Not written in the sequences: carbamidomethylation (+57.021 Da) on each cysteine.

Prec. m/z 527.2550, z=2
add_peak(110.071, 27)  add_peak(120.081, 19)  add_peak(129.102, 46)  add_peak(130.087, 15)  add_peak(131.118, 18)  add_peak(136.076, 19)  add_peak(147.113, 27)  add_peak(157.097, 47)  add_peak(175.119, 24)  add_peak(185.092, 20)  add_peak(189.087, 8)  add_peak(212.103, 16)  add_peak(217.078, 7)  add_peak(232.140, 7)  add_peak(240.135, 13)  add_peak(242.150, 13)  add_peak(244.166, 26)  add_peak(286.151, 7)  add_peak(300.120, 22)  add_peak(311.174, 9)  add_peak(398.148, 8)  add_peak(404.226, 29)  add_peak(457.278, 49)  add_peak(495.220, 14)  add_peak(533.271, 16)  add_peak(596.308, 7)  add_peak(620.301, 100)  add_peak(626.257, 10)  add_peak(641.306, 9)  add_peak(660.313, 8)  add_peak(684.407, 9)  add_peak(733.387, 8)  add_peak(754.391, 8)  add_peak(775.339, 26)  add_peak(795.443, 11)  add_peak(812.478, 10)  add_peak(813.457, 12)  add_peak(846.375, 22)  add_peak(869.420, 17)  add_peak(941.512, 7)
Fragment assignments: a2 at 157.097 | y1-H2O at 129.102 | Imm-H at 110.071 | y1 at 147.113 | y2 at 244.166 | b3 at 300.120 | b2 at 185.092 | y7 at 869.420 | y1-NH3 at 130.087 | int(DIEH) at 495.220 | y5 at 641.306 | int(EHM) at 398.148 | y6 at 754.391
Peptide: (+26)-SADIEHMPK (70%) / other (30%)
Measured neutral mass: 1052.495 Da

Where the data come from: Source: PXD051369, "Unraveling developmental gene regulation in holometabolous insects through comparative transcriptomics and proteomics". Sample source (organism): Bombyx mori. The sample: material: whole animal; time: egg, freshly laid (white); stage: egg. Digestion protease: trypsin. Fragment spectra were generated by HCD and measured on Orbitrap Exploris 480.